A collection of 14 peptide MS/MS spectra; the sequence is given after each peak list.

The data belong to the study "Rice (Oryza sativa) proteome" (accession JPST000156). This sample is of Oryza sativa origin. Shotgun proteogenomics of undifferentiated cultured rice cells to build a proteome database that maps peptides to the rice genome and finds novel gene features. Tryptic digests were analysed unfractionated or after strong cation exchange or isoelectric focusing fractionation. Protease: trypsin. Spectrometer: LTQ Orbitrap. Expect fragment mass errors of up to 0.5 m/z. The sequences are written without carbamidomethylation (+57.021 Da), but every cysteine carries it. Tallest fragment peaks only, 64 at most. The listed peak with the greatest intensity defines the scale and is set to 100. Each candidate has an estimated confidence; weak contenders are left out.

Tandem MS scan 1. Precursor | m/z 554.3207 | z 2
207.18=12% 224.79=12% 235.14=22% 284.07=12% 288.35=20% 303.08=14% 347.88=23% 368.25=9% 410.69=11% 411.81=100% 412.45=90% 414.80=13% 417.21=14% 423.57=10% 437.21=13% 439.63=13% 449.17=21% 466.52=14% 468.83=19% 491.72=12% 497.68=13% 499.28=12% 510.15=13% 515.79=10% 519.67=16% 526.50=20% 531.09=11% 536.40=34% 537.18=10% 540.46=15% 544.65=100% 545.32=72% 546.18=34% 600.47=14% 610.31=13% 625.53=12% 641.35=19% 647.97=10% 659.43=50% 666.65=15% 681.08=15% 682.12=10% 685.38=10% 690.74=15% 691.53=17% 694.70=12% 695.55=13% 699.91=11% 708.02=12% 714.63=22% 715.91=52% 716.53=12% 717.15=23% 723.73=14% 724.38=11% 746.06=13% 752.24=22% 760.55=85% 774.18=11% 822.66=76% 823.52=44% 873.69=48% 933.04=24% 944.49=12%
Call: AYLTLEELR
Probability correct: 99%
Lower-ranked matches: -
Assigned peaks: y2 at 288.35; y3 at 417.21; y5 at 659.43; y6 at 760.55; y7 at 873.69; b2 at 235.14; b4 at 449.17; b6 at 691.53; a2 at 207.18; precursor-H2O++ at 545.32

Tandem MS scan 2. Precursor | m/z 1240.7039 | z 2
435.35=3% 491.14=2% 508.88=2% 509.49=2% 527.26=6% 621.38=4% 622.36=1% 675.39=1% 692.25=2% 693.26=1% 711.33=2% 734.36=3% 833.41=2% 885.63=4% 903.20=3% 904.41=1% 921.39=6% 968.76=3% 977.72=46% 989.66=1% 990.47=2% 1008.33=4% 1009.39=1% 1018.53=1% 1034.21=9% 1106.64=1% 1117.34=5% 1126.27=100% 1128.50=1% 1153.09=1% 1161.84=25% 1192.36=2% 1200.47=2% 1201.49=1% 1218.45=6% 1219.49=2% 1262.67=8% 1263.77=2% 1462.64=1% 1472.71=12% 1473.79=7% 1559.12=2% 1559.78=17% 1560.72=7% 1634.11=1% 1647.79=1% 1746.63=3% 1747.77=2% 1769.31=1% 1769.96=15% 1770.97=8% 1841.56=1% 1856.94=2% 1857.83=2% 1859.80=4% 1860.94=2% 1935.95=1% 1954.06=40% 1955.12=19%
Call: SAAPSLPSPISPLPFNAVLSVFLR
Probability correct: 99%
Lower-ranked matches: -
Assigned peaks: y3 at 435.35; y5 at 621.38; y6 at 734.36; y7 at 833.41; y9 at 1018.53; y11 at 1262.67; y13 at 1472.71; y14 at 1559.78; y16 at 1769.96; y16++ at 885.63; y18 at 1954.06; y18++ at 977.72; y19++ at 1034.21; y21++ at 1126.27; y22++ at 1161.84; b6 at 527.26; b8 at 711.33; b10 at 921.39; b11 at 1008.33; b13 at 1218.45; b15 at 1462.64; b17 at 1647.79; b18 at 1746.63; b19 at 1859.80; b10-H2O at 903.20; y5 isotope at 622.36; b11 isotope at 1009.39; b13 isotope at 1219.49; y11 isotope at 1263.77; y13 isotope at 1473.79; y14 isotope at 1560.72; b18 isotope at 1747.77; y16 isotope at 1770.97; b19 isotope at 1860.94; y18 isotope at 1955.12

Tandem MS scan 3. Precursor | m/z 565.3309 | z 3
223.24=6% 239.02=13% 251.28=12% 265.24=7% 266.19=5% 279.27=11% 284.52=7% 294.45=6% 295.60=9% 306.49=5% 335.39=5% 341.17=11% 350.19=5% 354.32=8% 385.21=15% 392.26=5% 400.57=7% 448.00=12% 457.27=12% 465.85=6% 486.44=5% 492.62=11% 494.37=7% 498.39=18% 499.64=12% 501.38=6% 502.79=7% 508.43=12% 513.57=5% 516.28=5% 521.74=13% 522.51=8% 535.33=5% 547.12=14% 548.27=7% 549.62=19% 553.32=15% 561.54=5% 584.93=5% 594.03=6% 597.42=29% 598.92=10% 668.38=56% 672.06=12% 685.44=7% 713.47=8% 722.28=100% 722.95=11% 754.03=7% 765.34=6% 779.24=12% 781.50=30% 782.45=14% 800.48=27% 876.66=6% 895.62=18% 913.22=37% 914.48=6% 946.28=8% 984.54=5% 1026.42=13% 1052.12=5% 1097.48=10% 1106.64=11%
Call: HLTGIYDLIAVLTHK
Probability correct: 99%
Lower-ranked matches: -
Assigned peaks: y3 at 385.21; y4 at 498.39; y5 at 597.42; y6 at 668.38; y7 at 781.50; y8++ at 448.00; y12++ at 672.06; y13++ at 722.28; y14++ at 779.24; b2 at 251.28; b6 at 685.44; b7 at 800.48; b8 at 913.22; b8++ at 457.27; b9 at 1026.42; b10 at 1097.48; b10++ at 549.62; b11++ at 598.92; a2 at 223.24; y7 isotope at 782.45

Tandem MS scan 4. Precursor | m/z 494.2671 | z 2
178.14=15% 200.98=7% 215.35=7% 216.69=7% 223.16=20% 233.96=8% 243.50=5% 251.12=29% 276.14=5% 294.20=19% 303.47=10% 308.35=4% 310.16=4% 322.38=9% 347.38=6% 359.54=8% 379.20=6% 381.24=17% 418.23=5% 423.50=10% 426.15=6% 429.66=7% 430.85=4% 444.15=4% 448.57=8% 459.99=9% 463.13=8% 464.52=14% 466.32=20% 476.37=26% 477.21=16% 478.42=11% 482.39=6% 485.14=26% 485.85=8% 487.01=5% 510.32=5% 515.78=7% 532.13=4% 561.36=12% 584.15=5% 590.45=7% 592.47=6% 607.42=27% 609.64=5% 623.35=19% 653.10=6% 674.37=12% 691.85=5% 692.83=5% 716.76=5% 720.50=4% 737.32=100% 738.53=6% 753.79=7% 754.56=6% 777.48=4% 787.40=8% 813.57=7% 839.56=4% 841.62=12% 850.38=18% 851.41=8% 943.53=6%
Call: HINLEFSK
Probability correct: 99%
Lower-ranked matches: -
Assigned peaks: y3 at 381.24; y4 at 510.32; y5 at 623.35; y6 at 737.32; y7 at 850.38; b2 at 251.12; b5 at 607.42; b7 at 841.62; b5-NH3 at 590.45; a2 at 223.16; precursor-H2O++ at 485.14; y7 isotope at 851.41

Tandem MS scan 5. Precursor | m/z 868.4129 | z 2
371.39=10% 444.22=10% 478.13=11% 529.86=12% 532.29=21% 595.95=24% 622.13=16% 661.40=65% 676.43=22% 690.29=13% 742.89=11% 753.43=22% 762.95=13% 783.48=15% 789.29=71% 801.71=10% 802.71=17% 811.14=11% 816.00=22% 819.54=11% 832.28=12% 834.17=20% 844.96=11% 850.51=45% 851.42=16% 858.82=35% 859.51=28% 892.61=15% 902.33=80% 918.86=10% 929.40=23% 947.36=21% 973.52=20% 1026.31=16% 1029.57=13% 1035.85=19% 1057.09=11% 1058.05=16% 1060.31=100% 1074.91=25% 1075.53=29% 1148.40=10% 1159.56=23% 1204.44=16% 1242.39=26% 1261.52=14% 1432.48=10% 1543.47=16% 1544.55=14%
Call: FTAQEVSALQEGGNER
Probability correct: 99%
Lower-ranked matches: -
Assigned peaks: y5 at 532.29; y6 at 661.40; y7 at 789.29; y8 at 902.33; y9 at 973.52; y10 at 1060.31; y11 at 1159.56; b6 at 676.43; b9 at 947.36; b10 at 1075.53; b11 at 1204.44; b12 at 1261.52; b14 at 1432.48; b9-H2O at 929.40; precursor-H2O++ at 859.51

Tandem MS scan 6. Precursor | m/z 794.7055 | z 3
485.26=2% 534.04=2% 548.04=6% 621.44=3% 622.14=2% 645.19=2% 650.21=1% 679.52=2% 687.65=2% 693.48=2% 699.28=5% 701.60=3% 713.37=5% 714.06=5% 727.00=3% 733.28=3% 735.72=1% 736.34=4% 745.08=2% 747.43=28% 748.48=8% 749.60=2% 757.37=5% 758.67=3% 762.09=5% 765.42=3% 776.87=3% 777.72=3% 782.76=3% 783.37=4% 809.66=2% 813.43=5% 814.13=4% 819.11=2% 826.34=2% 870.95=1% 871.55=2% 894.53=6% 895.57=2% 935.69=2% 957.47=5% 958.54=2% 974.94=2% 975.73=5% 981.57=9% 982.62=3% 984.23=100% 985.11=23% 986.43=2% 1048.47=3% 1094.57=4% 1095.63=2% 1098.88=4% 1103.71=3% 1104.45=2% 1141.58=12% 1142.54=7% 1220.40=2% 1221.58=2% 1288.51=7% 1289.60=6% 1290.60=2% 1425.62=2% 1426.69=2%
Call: VSTKPEDSIHFCSFPSTTGER
Probability correct: 99%
Lower-ranked matches: -
Assigned peaks: y7 at 747.43; y8 at 894.53; y9 at 981.57; y10 at 1141.58; y11 at 1288.51; y12 at 1425.62; y12++ at 713.37; y14++ at 813.43; y17++ at 984.23; b7 at 757.37; b9 at 957.47; b10 at 1094.57; b10++ at 548.04; b11++ at 621.44; b12++ at 701.60; b20++ at 1104.45; b8-H2O at 826.34; y7 isotope at 748.48; y8 isotope at 895.57; b9 isotope at 958.54; y9 isotope at 982.62; b10 isotope at 1095.63; y10 isotope at 1142.54; y11 isotope at 1289.60; y12 isotope at 1426.69

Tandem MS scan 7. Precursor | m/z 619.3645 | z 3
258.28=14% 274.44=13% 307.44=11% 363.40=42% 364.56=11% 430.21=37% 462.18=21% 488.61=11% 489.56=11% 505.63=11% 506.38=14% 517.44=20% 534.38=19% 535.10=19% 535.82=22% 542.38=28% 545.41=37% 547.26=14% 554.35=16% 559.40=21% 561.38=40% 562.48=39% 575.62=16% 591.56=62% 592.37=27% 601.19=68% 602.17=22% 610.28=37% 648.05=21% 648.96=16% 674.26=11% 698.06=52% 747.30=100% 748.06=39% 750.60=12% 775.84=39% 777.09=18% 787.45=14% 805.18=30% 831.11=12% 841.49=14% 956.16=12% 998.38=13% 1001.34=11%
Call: VAAHYGFIPLIIVVGMR
Probability correct: 99%
Lower-ranked matches: -
Assigned peaks: y3 at 363.40; y4 at 462.18; y5 at 561.38; y6 at 674.26; y7 at 787.45; b5 at 542.38; b8++ at 430.21; b13++ at 698.06; b14++ at 747.30; b15++ at 775.84; b16++ or b8-H2O at 841.49; y3 isotope at 364.56

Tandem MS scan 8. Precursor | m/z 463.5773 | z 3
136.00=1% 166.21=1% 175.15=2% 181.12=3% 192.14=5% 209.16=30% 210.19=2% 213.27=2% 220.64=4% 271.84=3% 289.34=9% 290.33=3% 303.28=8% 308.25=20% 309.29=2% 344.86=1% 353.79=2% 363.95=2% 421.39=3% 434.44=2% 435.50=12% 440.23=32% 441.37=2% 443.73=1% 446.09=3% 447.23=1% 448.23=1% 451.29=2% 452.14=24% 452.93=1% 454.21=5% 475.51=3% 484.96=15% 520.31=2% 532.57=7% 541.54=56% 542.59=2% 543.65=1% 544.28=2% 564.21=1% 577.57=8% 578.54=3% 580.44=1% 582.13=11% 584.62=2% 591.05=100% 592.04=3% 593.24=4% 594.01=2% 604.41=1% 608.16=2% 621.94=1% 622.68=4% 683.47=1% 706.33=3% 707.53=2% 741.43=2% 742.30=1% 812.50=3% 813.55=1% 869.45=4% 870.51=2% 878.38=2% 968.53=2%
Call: AHVLVYEHHGAR
Probability correct: 99%
Lower-ranked matches: -
Assigned peaks: y3 at 303.28; y4 at 440.23; y4++ at 220.64; y5++ at 289.34; y6 at 706.33; y7 at 869.45; y7++ at 435.50; y8++ at 484.96; y9++ at 541.54; y10++ at 591.05; b2 at 209.16; b3 at 308.25; b4 at 421.39; b5 at 520.31; b6 at 683.47; b7 at 812.50; b8++ at 475.51; y10-H2O++ at 582.13; a2 at 181.12; y4 isotope at 441.37; y6 isotope at 707.53; b7 isotope at 813.55; y7 isotope at 870.51

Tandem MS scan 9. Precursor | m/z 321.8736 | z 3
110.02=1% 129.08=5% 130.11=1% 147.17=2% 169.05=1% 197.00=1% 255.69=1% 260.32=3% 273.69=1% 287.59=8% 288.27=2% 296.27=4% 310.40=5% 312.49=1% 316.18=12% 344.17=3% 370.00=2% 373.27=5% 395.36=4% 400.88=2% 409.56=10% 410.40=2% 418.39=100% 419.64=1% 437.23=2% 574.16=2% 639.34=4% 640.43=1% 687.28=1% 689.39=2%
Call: KPVEHLLK
Probability correct: 99%
Lower-ranked matches: -
Assigned peaks: y1 at 147.17; y2 at 260.32; y3 at 373.27; y5 at 639.34; y7++ at 418.39; b5++ at 296.27; y1-H2O at 129.08; b7++ or y7-H2O++ at 409.56; precursor-H2O+++ at 316.18; y5 isotope at 640.43

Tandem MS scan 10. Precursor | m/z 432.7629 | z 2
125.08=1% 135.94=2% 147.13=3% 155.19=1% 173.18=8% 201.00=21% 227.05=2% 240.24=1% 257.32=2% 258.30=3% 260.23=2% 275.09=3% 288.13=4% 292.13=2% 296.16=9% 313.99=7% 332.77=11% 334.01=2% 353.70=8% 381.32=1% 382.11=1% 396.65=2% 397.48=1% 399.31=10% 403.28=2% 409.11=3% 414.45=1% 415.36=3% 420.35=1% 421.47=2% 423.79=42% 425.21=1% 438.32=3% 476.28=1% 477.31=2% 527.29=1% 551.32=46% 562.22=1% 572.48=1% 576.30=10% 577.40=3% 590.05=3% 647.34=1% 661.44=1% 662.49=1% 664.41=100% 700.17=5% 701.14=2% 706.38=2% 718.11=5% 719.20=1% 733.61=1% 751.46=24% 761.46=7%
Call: LSILYQK
Probability correct: 99%
Lower-ranked matches: -
Assigned peaks: y1 at 147.13; y2 at 275.09; y3 at 438.32; y4 at 551.32; y5 at 664.41; y5++ at 332.77; y6 at 751.46; b2 at 201.00; b3 at 313.99; b3-H2O at 296.16; b4-H2O at 409.11; a2 at 173.18; a4 at 399.31; precursor-H2O++ at 423.79

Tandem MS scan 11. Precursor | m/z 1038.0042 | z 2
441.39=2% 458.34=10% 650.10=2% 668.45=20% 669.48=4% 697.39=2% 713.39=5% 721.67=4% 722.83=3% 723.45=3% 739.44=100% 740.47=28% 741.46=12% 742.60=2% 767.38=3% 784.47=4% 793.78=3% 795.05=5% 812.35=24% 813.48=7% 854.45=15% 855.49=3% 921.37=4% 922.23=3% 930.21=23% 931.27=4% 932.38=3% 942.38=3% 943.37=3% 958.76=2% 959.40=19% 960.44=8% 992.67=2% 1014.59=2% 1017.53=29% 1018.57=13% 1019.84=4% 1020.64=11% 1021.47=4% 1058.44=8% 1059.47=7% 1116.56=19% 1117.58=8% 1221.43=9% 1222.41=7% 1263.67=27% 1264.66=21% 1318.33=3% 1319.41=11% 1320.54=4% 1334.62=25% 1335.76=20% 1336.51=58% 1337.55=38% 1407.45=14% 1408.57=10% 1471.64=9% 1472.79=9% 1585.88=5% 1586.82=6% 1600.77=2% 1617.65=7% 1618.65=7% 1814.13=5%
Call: SECINHAFVYDAPLPVSR
Probability correct: 99%
Lower-ranked matches: -
Assigned peaks: y4 at 458.34; y6 at 668.45; y7 at 739.44; y8 at 854.45; y9 at 1017.53; y10 at 1116.56; y11 at 1263.67; y12 at 1334.62; y13 at 1471.64; y14 at 1585.88; y16++ at 930.21; b7 at 812.35; b8 at 959.40; b9 at 1058.44; b10 at 1221.43; b11 at 1336.51; b12 at 1407.45; b14 at 1617.65; y4-NH3 at 441.39; b8-NH3 at 942.38; b14-NH3 at 1600.77; a6 at 713.39; y6 isotope at 669.48; y7 isotope at 740.47; b7 isotope at 813.48; y8 isotope at 855.49; b8 isotope at 960.44; y9 isotope at 1018.57; y10 isotope at 1117.58; b10 isotope at 1222.41; y11 isotope at 1264.66; y12 isotope at 1335.76; b11 isotope at 1337.55; b12 isotope at 1408.57; y13 isotope at 1472.79; y14 isotope at 1586.82; b14 isotope at 1618.65

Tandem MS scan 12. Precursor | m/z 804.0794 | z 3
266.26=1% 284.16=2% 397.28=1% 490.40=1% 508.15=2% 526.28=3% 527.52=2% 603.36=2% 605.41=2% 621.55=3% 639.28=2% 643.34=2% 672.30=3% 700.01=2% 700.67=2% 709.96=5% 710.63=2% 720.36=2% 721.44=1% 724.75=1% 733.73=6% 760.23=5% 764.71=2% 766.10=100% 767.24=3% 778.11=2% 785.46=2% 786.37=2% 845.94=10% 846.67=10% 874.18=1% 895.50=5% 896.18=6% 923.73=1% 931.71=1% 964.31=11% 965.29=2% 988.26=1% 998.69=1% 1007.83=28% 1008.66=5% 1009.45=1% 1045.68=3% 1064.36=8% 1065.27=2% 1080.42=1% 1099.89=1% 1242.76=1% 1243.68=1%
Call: DPAISHVYERPPAEVTVVESSK
Probability correct: 99%
Lower-ranked matches: -
Assigned peaks: y14++ at 764.71; y15++ at 845.94; y16++ at 895.50; y17++ at 964.31; y17+++ at 643.34; y18++ at 1007.83; y18+++ at 672.30; y19++ at 1064.36; y19+++ at 709.96; y20+++ at 733.73; y21+++ at 766.10; b3 at 284.16; b7 at 720.36; b19++ at 1045.68; b6-H2O at 603.36; b7 isotope at 721.44

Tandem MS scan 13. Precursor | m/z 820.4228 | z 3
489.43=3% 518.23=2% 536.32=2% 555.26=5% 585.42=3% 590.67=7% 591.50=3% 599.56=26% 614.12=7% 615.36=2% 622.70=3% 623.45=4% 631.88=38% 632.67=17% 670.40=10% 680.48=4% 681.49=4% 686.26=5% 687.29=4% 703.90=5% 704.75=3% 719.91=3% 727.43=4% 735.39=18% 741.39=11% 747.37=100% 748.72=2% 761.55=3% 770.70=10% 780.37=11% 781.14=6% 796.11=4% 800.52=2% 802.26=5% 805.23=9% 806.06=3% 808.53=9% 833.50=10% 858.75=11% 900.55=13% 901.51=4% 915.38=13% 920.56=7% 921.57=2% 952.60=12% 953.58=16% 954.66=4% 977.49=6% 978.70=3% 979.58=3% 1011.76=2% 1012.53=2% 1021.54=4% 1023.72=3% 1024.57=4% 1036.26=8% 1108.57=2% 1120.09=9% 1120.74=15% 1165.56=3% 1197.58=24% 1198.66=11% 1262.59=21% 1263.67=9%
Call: GYPANQLRPTVPGSTSPLSVMMR
Probability correct: 99%
Lower-ranked matches: -
Assigned peaks: y4 at 536.32; y7 at 833.50; y8 at 920.56; y9 at 1021.54; y10 at 1108.57; y11 at 1165.56; y12 at 1262.59; y12++ at 631.88; y15++ at 780.37; y16++ at 858.75; y17++ at 915.38; y19++ at 1036.26; y21++ at 1120.09; y21+++ at 747.37; b8 at 900.55; b11 at 1197.58; b11++ at 599.56; b14++ at 719.91; b15++ at 770.70; b7-NH3 at 727.43; b19-H2O++ at 953.58; b8 isotope at 901.51; y8 isotope at 921.57; b11 isotope at 1198.66; y12 isotope at 1263.67

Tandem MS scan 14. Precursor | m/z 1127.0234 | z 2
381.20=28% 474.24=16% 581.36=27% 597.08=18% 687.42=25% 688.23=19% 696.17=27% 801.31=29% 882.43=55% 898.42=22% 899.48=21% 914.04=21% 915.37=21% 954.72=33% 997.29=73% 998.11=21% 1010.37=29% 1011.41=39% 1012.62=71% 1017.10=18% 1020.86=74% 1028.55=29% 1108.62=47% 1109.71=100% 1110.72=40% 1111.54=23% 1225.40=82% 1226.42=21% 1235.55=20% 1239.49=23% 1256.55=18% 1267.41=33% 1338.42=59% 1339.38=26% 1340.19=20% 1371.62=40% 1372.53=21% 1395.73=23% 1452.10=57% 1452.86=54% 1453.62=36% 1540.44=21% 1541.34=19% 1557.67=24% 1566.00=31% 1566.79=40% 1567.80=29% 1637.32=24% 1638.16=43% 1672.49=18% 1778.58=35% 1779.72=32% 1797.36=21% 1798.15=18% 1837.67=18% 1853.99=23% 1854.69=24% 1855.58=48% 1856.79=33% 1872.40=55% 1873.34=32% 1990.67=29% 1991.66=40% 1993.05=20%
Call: IVDQCANGGLDLDWDTVFSK
Probability correct: 99%
Lower-ranked matches: -
Assigned peaks: y3 at 381.20; y5 at 581.36; y6 at 696.17; y7 at 882.43; y8 at 997.29; y10 at 1225.40; y11 at 1338.42; y12 at 1395.73; y14 at 1566.79; y18++ at 1020.86; b6 at 687.42; b7 at 801.31; b9 at 915.37; b10 at 1028.55; b12 at 1256.55; b13 at 1371.62; b14 at 1557.67; b15 at 1672.49; b9-NH3 at 898.42; b10-H2O at 1010.37; b12-NH3 at 1239.49; b17-H2O at 1854.69; y8 isotope at 998.11; y10 isotope at 1226.42; y11 isotope at 1339.38; b13 isotope at 1372.53; y14 isotope at 1567.80